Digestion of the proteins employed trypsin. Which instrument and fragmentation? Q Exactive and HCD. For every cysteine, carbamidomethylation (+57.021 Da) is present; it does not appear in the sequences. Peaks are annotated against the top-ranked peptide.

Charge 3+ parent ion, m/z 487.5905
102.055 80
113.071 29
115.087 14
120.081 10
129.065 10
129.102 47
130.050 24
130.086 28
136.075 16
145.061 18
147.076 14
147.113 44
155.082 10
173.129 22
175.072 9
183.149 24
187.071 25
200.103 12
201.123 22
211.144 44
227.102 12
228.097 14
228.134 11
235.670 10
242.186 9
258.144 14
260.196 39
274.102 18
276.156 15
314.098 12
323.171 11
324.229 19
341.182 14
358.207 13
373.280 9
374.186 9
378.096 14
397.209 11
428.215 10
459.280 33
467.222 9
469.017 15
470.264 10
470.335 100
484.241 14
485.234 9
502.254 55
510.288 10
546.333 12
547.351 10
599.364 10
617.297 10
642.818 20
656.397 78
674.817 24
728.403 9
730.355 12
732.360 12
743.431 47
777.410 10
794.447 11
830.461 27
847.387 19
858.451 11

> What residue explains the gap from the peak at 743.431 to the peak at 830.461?
Gap of 87.030 observed, consistent with residue mass 87.032 for serine (S).

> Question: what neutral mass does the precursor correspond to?
A neutral mass of 1459.750 Da follows from (m/z − 1.00728) × 3.

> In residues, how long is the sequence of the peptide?
14 residues long.

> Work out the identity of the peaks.
147.113 y1 +K, 260.196 y2 +I, 373.280 y3 +L, 470.335 y4 +P, 235.670 y4(2+), 656.397 y6 +GE, 743.431 y7 +S, 830.461 y8 +S, 358.207 b3 +R[+0.9840]SL, 502.254 b5 +SG, 129.102 y1-18, 130.086 y1-17, 242.186 y2-18, 228.097 b2-17, 341.182 b3-17, 428.215 b4-17, 485.234 b5-17, 258.144 int(LSG), 274.102 int(SGE), 324.229 int(PLI), 397.209 int(GEPL), 102.055 imm E

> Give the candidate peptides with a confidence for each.
R[+0.9840]SLSGESSGEPLIK [fairly confident, 90%]

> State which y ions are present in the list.
y1, y2, y3, y4, y6, y7 and y8.

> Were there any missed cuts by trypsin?
None.